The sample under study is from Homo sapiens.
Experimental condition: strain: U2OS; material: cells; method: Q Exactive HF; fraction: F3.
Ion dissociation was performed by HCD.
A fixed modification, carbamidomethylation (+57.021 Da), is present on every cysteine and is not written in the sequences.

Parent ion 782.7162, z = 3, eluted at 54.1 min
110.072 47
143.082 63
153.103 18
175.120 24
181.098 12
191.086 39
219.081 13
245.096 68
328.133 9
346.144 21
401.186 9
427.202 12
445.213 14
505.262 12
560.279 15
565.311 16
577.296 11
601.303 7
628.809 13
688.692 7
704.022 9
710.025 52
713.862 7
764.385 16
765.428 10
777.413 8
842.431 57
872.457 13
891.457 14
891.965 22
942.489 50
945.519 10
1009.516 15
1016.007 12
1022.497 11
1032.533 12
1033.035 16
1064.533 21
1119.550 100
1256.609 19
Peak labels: 175.12 = y1 +R, 577.30 = y5, 777.41 = y7 +SI, 891.46 = y8 +N, 1022.50 = y9 +M, 1119.55 = y10 +P, 560.28 = y10(2+), 1256.61 = y11 +H, 628.81 = y11(2+), 713.86 = y13(2+) +GI, 764.39 = y14(2+) +T, 842.43 = y16(2+) +GV, 891.97 = y17(2+) +V, 942.49 = y18(2+) +T, 1016.01 = y19(2+) +M[Oxidation], 1064.53 = y20(2+) +P, 710.03 = y20(3+), 219.08 = b2 +SM, 1032.53 = y20-CH4SO(2+), 191.09 = a2, 245.10 = internal PM[Oxidation], 328.13 = internal PM[Oxidation]T-H2O, 346.14 = internal PM[Oxidation]T, 445.21 = internal PM[Oxidation]TV, 601.30 = internal PM[Oxidation]TVGV, 110.07 = Imm-H, 1033.04 = y20-CH4SO(2+) isotope
Assignment: SMPM[Oxidation]TVGVTGIHPMNSISSLDR 99%
Molecular formula: C97H164N28O33S3
Calculated monoisotopic mass: 2345.1178 Da
Precursor mass error: +3.8 ppm
Bond coverage: 14 of 21
Protein: Autism susceptibility gene 2 protein (AUTS2, Q8WXX7)
Residues: 1021-1042
Taxon: Homo sapiens
Residues whose order the peaks leave open: S1-M2, G7-V8, G10-I11, S16-I17, S18-D21